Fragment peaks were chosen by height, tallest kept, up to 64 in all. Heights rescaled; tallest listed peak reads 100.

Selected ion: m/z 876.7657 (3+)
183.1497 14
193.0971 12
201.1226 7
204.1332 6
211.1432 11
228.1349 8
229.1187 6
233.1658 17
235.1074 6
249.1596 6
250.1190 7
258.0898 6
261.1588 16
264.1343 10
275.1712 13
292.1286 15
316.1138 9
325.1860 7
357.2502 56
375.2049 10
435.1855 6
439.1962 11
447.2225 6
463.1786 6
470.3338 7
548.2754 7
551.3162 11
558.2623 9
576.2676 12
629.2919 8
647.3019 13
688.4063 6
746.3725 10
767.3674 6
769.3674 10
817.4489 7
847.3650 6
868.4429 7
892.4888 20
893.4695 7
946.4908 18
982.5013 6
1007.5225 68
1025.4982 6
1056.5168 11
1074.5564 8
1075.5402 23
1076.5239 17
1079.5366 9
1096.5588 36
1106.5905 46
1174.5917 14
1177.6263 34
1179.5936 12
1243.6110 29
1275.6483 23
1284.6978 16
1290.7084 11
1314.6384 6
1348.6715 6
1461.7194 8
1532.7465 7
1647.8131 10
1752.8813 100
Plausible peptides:
1. LFNISGHVNNPC(cam)TVEEEMSIPLK [firm]
Modifications: carbamidomethylation on C12
Elemental formula: C114H182N30O37S2
Calculated mass: 2627.2724 Da
Bond coverage: 12 of 22
Protein: NADH dehydrogenase [ubiquinone] flavoprotein 1, mitochondrial (ndufv1, Q6AZA2)
Protein's organism: Danio rerio
Measured neutral mass: 2627.275 Da
Residues whose order the peaks leave open: L1-F2, I4-N9, P11-C12, M18-S19, P21-K23
Peak labels: y3 = 357.25 | y4 = 470.33 | y6 = 688.41 | y7 = 817.45 | y8 = 946.49 | y9 = 1075.54 | y10 = 1174.59 | y11 = 1275.65 | y13 = 1532.75 | b2 = 261.16 | b3 = 375.20 | b9 = 982.50 | b10 = 1096.56 | b10-NH3 = 1079.54 | a2 = 233.17 | parent(2+) = 1314.64

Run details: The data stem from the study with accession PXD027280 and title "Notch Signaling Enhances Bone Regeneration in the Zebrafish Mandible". Sample organism: Danio rerio. Homogenized mandible tissue protein (200 µg) digested by FASP with LysC and trypsin, C18 desalted; nanoUPLC 180 min reversed-phase gradient on Q Exactive HF, positive ESI, Top15 data-dependent HCD. The sample: material: regenerating mandible tissue. enzyme=trypsin. MS instrument: Q Exactive HF. The software merged each recognised isotope cluster into one peak at charge 1.